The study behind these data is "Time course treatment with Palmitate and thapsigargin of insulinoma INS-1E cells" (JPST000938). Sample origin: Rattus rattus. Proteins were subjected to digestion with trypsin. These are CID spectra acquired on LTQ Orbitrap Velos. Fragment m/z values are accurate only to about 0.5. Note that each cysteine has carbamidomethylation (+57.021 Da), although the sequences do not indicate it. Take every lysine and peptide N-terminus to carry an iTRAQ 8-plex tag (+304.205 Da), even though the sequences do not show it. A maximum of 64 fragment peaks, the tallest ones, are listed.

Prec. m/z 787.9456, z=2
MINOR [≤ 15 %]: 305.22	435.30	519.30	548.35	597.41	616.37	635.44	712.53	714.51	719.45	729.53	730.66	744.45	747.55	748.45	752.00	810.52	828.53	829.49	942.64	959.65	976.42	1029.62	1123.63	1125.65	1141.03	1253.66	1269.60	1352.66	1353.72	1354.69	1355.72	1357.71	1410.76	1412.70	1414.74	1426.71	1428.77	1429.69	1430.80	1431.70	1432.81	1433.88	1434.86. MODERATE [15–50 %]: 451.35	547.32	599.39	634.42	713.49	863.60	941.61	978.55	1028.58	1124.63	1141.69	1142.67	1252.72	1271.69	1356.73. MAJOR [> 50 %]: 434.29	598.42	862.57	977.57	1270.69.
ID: ELSLDDFK (firm)
Chemical formula: C57[13C]14H115N15[15N]2O22
Theoretical neutral mass: 1573.8813 Da
Precursor mass error: -3.0 ppm
Bond coverage: 7 of 7
Measured neutral mass: 1573.877 Da
Identified fragments: {"977.57": "b6", "598.42": "y2", "862.57": "b5", "434.29": "b1", "1141.69": "y7", "713.49": "y3", "1028.58": "y6", "978.55": "b6 M+1", "547.32": "b2", "1142.67": "y7 M+1", "599.39": "y2 M+1", "634.42": "b3", "451.35": "y1", "1124.63": "b7", "863.60": "b5 M+1", "941.61": "y5", "616.37": "b3-H2O", "828.53": "y4", "714.51": "y3 M+1", "1029.62": "y6 M+1", "729.53": "b4-H2O", "747.55": "b4", "959.65": "b6-H2O", "519.30": "a2", "942.64": "y5 M+1", "829.49": "y4 M+1", "1125.65": "b7 M+1", "548.35": "b2 M+1", "730.66": "b4-H2O M+1", "1123.63": "y7-H2O", "719.45": "a4", "435.30": "b1 M+1", "748.45": "b4 M+1", "635.44": "b3 M+1", "810.52": "y4-H2O"}